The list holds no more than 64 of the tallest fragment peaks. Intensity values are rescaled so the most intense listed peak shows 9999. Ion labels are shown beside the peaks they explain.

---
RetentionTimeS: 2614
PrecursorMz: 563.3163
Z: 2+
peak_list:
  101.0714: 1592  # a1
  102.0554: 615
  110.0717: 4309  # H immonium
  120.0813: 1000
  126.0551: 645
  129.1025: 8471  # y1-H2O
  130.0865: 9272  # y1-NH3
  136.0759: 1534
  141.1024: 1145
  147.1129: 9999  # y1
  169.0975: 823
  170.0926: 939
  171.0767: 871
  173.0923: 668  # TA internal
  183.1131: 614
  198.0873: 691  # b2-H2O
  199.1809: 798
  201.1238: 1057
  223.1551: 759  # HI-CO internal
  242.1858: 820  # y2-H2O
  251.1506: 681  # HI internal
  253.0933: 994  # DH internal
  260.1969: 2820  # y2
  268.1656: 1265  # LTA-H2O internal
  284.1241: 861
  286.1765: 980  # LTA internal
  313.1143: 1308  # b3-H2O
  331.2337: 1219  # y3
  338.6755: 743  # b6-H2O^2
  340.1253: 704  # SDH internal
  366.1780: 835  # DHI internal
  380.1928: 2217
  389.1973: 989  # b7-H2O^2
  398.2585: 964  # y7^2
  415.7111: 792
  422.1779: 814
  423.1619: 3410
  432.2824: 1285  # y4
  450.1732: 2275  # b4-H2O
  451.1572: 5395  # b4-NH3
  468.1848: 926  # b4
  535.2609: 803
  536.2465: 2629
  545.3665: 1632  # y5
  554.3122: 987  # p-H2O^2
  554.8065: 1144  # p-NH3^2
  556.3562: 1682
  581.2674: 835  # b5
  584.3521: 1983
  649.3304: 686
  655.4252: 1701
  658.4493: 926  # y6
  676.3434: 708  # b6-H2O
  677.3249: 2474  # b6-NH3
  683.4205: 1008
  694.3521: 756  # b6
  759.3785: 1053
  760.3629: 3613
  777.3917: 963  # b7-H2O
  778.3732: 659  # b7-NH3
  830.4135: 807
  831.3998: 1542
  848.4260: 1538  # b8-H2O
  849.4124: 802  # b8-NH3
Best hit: QSDHILTALK
Assignment confidence: 0.99
Also possible: none
Modifications: none; Calculated mass: 1124.6190 Da; Precursor mass error: -0.8 ppm; Backbone bonds with an ion: 7 of 9; Protein: Ras GTPase-activating-like protein IQGAP2 (Iqgap2, Q3UQ44); Protein's organism: Mus musculus; Measured neutral mass: 1124.618 Da

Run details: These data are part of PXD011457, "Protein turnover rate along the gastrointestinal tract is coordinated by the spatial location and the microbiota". The sample under study is from Mus musculus. Experimental condition: fraction: SAX fraction pH 11. Digestion of the proteins employed trypsin. MS/MS fragmentation: HCD.